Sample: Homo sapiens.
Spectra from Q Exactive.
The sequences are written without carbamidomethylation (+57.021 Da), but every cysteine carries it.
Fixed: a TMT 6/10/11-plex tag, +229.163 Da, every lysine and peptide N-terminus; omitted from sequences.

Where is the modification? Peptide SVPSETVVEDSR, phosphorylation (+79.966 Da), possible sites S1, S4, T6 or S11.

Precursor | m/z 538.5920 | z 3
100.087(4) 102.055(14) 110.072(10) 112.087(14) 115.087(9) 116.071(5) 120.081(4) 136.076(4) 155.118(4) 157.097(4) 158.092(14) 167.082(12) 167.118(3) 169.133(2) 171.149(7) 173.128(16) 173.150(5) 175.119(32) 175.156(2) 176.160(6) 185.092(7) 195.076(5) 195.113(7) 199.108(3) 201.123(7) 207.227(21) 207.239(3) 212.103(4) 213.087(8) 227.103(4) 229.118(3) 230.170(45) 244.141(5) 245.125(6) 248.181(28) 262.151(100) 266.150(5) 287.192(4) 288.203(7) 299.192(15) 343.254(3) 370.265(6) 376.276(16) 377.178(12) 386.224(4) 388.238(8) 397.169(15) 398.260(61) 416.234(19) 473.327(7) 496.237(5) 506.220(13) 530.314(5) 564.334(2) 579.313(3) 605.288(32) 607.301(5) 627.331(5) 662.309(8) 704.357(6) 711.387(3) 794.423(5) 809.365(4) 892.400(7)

S1 fits b1 at 397.169 and b2 at 496.237; the alternative, S4, fails to. Ion(s) b1 at 397.169, b2 at 496.237 and b5 at 809.365: match for S1, no match for T6. The observation of y2 at 262.151, b1 at 397.169 and y5 at 605.288 is consistent with S1 and inconsistent with S11. The answer is S1, corresponding to S[+79.9663]VPSETVVEDSR.

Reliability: 99%
Fragment ions:
262.151	y2
398.260	b2-H3PO4
230.170	tag ion
175.119	y1
605.288	y5
173.128	internal-TV-CO
397.169	b1
158.092	y1-NH3
102.055	Imm-E
112.087	Imm-R-NH3
506.220	y4
377.178	y3
167.082	internal-PS-H2O
662.309	b4-H2O
201.123	internal-TV
892.400	b6-H2O
185.092	internal-PS
245.125	y2-NH3
704.357	y6
244.141	y2-H2O
496.237	b2
809.365	b5
157.097	internal-PS-CO
711.387	b5-H3PO4
229.118	internal-VE